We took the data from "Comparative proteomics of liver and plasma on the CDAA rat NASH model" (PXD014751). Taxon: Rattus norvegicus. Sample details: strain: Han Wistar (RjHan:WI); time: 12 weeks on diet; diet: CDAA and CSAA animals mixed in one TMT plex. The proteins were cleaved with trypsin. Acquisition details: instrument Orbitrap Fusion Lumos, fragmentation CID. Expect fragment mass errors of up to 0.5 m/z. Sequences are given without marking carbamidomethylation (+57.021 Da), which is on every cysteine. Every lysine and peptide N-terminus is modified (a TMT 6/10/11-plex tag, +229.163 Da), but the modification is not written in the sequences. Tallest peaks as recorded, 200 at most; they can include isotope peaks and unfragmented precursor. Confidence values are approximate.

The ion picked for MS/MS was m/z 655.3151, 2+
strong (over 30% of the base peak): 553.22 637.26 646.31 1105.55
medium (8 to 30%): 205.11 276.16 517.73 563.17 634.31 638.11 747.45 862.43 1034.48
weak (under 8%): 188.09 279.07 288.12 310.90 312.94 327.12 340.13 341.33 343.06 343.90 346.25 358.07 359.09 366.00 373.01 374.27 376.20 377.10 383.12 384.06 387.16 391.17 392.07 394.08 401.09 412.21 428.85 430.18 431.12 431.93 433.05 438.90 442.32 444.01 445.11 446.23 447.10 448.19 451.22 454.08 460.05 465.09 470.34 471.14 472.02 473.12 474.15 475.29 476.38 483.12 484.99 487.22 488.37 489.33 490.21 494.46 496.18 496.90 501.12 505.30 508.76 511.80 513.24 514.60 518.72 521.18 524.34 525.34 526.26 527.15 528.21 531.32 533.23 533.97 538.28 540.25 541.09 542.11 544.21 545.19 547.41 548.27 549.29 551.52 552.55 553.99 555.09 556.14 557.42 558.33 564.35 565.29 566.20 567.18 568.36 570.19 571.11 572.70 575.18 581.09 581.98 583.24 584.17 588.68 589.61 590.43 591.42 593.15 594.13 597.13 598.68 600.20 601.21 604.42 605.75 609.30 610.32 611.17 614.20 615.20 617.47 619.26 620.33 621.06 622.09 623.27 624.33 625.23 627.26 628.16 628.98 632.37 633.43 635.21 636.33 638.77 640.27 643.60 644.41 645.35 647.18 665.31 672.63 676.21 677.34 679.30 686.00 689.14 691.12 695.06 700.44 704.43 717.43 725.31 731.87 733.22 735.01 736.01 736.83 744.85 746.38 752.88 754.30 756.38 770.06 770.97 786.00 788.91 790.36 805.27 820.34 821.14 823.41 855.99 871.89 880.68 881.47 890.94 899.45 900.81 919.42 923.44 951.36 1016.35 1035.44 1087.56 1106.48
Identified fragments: {"205.11": "y1", "276.16": "y2", "448.19": "y4", "563.17": "y5", "676.21": "y6", "823.41": "y7", "359.09": "b1", "487.22": "b2", "634.31": "b3", "747.45": "b4", "862.43": "b5", "919.42": "b6", "1034.48": "b7", "1105.55": "b8", "188.09": "y1-NH3", "430.18": "y4-H2O", "545.19": "y5-H2O", "1087.56": "b8-H2O", "646.31": "precursor-H2O 2+", "431.12": "y4-H2O isotope", "488.37": "b2 isotope", "564.35": "y5 isotope", "635.21": "b3 isotope", "677.34": "y6 isotope", "1035.44": "b7 isotope", "1106.48": "b8 isotope"}
Candidate sequences:
1) EQFLDGDAW (0.99)
Chemical formula: C57[13C]4H85N12[15N]O19; Calculated monoisotopic mass: 1308.6189 Da; Intensity explained: 49%; Bonds covered: 8 of 8; Cleavage: one end was not made by the enzyme; Order not fixed by the main ion series: none